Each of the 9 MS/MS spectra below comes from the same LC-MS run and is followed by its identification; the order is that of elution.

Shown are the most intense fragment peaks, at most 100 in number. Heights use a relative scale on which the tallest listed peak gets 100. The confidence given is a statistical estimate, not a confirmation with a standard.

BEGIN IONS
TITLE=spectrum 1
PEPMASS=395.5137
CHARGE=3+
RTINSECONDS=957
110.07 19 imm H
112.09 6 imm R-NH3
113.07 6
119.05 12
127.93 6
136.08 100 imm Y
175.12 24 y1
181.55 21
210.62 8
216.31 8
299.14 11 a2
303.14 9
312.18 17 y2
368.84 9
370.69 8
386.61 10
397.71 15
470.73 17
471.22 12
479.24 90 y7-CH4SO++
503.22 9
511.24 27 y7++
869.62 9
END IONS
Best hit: YYRENM(ox)HR
Est. probability: 90%
Protein: Major prion protein (PRNP, P04156)
Protein positions: 149-156

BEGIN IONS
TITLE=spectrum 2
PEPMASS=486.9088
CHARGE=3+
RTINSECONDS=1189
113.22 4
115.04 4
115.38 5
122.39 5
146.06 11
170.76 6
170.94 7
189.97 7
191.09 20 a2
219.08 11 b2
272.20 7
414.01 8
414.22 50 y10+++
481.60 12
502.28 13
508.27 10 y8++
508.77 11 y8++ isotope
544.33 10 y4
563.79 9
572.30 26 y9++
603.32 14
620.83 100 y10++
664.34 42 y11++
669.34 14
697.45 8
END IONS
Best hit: MSPQAREDQLQR
Est. probability: 90%
Protein: Ribonuclease P protein subunit p29 (POP4, O95707)
Protein positions: 42-53

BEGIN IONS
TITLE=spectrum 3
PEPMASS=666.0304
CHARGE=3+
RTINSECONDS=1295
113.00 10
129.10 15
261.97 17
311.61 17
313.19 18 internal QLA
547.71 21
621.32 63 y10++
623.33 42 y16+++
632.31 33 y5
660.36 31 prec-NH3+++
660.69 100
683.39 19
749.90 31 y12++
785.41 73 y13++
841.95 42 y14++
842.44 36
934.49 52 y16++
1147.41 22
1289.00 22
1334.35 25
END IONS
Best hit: KGQLAKEIRPQDC(cam)PISR
Est. probability: 90%
Protein: tRNA (cytidine(32)/guanosine(34)-2'-O)-methyltransferase (FTSJ1, Q9UET6)
Protein positions: 283-299

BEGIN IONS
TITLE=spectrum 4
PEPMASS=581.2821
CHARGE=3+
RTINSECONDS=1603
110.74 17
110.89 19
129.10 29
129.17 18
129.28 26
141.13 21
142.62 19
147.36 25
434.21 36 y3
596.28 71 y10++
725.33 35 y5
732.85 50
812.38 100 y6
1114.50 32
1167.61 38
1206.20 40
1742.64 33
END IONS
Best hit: SKTFSPGPQSQYVC(cam)R
Est. probability: 90%
Protein: Protein KIBRA (WWC1, Q8IX03)
Protein positions: 927-941

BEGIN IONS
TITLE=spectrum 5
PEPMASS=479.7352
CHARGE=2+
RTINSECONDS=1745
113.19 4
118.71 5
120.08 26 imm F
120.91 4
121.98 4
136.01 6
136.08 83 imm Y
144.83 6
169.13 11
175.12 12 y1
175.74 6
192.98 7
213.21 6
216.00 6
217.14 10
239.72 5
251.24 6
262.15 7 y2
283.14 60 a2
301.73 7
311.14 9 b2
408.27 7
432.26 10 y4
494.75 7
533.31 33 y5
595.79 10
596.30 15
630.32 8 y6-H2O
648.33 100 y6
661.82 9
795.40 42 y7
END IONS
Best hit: YFDTAVSR
Est. probability: 90%

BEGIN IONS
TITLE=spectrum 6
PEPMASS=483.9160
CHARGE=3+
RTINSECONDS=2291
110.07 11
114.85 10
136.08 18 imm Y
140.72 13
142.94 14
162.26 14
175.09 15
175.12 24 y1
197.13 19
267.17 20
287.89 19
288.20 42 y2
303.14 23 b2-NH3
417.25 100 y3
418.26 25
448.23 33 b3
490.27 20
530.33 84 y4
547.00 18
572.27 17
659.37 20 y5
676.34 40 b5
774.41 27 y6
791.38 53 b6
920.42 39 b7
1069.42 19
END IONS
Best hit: YRQLDDEIELR
Est. probability: 99%
Protein: Centrosome and spindle pole-associated protein 1 (CSPP1, Q1MSJ5)
Protein positions: 261-271

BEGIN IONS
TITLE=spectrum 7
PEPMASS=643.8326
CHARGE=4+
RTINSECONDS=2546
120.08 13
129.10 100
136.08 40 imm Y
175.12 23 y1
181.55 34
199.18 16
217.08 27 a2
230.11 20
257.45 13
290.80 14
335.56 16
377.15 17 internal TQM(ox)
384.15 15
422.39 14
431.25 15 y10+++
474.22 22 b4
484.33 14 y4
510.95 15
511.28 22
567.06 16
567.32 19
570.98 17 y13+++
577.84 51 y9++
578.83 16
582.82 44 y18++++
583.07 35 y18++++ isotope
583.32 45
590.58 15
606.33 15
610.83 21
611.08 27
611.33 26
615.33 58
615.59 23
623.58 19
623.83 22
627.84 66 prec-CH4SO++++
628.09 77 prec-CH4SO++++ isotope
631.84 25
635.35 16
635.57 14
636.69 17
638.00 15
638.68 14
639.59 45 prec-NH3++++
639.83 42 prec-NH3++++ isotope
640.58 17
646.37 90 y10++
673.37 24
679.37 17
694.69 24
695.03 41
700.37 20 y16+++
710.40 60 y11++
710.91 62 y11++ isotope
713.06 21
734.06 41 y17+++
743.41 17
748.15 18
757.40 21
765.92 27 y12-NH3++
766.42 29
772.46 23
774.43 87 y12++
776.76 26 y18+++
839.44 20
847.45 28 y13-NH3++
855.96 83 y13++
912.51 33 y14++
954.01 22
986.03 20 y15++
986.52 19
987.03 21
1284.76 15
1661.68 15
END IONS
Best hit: DEKTQM(ox)IYQQHQSWLRPVLR
Est. probability: 99%
Protein: Tissue-type plasminogen activator (PLAT, P00750)
Protein positions: 43-62

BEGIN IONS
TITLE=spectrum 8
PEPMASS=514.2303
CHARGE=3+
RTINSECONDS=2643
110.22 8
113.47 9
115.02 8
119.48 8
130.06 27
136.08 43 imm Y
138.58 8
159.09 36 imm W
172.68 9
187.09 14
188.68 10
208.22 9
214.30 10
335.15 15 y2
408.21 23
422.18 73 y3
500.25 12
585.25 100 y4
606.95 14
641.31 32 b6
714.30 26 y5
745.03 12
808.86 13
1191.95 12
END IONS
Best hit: LPTEAEWEYSC(cam)R
Est. probability: 90%
Protein: Formylglycine-generating enzyme (SUMF1, Q8NBK3)
Protein positions: 225-236

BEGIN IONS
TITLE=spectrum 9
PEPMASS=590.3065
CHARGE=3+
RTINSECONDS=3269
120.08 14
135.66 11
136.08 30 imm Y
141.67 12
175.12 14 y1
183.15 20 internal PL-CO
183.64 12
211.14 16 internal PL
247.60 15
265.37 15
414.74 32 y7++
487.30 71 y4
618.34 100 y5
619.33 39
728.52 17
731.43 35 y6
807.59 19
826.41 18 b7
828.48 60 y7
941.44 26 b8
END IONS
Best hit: YGKYNISDPLMALQR
Est. probability: 90%
Protein: CTTNBP2 N-terminal-like protein (CTTNBP2NL, Q9P2B4)
Protein positions: 45-59

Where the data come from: Biological source: Homo sapiens. The study asks whether N-terminal cysteine proteins are acetylated by NatA or oxidised by the oxygen-sensing enzyme ADO. Here, FLAG-tagged JunB was immunoprecipitated from ADO knockout HAP1 cells treated with control siRNA or siRNA against NAA10 or NAA20, with two biological replicates each. The JunB N-terminal acetylation status was then determined by LC-MS/MS. The digestion used trypsin. Acquisition details: instrument Orbitrap Eclipse, fragmentation HCD.